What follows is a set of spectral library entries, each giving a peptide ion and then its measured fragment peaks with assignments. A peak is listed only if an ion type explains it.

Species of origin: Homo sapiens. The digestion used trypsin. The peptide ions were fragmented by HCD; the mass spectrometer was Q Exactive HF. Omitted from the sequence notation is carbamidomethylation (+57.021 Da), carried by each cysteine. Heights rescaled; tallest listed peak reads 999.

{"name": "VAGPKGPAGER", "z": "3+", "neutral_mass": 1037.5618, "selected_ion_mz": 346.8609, "Mz": [143.1173,158.0916,171.1122,175.1183,228.1334,304.1598,304.1794,325.1853,357.6969,714.3900], "y": [125,129,103,999,165,318,313,402,969,534], "ann": ["a2+","y1-NH3+","b2+","y1+","b3+","y2+","b7++","b4+","y7++","y7+"]}
Match confidence: 95%